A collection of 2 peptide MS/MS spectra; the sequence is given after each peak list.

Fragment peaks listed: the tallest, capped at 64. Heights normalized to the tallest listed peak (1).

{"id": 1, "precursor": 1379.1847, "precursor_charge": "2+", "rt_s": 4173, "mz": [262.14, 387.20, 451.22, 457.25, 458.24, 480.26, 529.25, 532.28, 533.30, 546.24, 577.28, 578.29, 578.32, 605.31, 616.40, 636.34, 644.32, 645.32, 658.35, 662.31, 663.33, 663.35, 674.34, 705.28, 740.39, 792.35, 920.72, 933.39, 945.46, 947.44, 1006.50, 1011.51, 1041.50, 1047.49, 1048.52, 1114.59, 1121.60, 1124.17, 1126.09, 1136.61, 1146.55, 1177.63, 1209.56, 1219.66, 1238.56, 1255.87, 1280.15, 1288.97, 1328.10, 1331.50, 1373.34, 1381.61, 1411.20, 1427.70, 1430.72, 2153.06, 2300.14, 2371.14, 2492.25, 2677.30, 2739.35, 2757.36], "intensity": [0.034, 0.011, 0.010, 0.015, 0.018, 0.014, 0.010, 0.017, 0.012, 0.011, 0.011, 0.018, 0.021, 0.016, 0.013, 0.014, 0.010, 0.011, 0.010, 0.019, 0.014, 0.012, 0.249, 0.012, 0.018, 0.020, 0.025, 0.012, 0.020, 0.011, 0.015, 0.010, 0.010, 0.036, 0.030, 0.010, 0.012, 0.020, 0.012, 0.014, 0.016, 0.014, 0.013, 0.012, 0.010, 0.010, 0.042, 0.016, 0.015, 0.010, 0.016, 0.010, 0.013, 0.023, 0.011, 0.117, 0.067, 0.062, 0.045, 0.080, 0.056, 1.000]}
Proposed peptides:
1. SIWAFGPDATGPNILVDDTLPSEVDK (90%)
Peak annotations:
y(2) 262.14
y(5) 577.28
y(6) 674.34
y(20)++ 1048.52
y(21) 2153.06
y(22) 2300.14
y(23) 2371.14
b(3) 387.20
b(4) 458.24
b(5) 605.31
b(9) 945.46
b(14) 1427.70
b(6)-H2O 644.32
precursor 2757.36

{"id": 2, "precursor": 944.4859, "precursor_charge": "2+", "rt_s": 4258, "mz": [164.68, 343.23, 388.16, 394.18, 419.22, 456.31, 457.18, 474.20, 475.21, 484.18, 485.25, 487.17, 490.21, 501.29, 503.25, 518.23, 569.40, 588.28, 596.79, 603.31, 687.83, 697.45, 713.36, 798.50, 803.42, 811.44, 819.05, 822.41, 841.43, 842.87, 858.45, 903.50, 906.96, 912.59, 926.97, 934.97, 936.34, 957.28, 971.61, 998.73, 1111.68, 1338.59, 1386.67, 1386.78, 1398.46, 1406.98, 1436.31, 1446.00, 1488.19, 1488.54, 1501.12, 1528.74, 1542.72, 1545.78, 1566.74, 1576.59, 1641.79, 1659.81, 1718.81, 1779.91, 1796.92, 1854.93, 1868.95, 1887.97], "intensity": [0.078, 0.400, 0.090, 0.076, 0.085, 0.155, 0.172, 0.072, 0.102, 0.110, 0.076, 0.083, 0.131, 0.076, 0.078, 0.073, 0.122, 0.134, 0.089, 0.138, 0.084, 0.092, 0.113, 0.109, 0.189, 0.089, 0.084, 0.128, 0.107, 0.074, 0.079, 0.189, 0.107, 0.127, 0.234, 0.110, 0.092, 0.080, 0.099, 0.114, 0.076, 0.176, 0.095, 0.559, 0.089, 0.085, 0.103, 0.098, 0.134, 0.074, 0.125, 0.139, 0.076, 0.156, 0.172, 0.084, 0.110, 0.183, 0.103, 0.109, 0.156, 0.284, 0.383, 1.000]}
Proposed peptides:
1. GVAC[Carbamidomethyl]NPAC[Carbamidomethyl]FITQLLPVK (90%)
Peak annotations:
y(3) 343.23
y(4) 456.31
y(5) 569.40
y(6) 697.45
y(7) 798.50
y(12) 1386.78
b(4) 388.16
b(14) 1545.78
y(14)-NH3++ 822.41
y(16)-H2O++ 906.96
b(14)-NH3 1528.74
precursor 1887.97

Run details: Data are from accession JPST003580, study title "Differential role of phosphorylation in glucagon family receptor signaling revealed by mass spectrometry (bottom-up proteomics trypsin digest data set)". The sample originates from Homo sapiens. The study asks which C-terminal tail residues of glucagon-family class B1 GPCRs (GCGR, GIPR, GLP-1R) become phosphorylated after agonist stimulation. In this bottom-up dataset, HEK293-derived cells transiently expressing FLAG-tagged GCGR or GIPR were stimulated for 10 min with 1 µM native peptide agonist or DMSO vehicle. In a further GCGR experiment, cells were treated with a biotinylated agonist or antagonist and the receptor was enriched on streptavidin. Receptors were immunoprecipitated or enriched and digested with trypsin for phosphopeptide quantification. enzyme=trypsin.